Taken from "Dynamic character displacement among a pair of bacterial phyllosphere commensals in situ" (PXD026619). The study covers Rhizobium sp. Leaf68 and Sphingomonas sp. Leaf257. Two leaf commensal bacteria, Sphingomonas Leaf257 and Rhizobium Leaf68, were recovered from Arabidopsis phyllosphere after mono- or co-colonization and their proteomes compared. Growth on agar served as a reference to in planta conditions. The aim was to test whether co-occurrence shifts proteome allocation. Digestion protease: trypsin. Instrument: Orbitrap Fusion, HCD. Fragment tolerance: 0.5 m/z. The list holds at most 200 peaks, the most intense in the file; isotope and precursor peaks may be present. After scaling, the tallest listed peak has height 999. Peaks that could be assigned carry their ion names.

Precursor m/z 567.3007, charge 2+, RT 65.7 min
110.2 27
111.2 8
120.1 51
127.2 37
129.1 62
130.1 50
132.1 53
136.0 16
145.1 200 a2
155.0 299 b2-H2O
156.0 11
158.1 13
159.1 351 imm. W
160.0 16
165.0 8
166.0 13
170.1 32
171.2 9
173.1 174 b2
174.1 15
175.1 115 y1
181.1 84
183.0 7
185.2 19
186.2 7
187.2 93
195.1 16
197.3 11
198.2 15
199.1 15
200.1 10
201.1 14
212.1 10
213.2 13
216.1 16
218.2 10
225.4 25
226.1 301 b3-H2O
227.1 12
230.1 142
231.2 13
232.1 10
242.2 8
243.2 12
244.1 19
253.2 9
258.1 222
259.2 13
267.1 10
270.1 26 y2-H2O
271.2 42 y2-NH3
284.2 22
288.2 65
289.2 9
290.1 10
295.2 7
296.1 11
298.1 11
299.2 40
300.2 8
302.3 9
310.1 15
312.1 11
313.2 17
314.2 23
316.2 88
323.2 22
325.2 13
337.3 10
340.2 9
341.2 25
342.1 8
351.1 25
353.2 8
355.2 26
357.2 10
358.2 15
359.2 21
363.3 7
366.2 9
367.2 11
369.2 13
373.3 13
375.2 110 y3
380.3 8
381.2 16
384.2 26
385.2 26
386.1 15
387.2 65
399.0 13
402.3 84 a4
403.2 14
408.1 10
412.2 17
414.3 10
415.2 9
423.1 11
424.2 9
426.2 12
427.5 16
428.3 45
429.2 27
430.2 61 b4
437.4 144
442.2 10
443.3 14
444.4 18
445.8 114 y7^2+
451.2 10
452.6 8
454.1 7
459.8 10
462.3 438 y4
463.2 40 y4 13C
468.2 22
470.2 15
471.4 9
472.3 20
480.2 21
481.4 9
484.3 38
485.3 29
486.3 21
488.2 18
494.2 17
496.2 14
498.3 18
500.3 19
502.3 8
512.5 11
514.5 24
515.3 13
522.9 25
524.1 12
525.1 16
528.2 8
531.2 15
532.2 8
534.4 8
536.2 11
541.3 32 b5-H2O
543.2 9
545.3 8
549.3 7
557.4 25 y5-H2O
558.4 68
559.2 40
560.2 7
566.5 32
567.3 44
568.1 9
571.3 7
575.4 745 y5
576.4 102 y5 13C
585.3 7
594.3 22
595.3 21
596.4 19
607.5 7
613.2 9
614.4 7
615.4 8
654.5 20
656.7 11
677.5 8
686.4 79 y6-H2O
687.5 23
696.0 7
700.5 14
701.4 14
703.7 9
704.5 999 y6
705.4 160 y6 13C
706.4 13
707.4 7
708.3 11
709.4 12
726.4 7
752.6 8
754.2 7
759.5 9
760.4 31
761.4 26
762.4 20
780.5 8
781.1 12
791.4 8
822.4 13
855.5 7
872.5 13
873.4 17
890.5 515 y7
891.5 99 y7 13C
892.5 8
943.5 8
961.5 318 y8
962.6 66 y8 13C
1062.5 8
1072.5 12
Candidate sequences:
1. ATAWELSSLR - almost certain
Chemical formula: C50H80N14O16; Theoretical neutral mass: 1132.5877 Da; Mass error: -0.7 ppm; Matched intensity: 61%; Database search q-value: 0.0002; Measured neutral mass: 1132.587 Da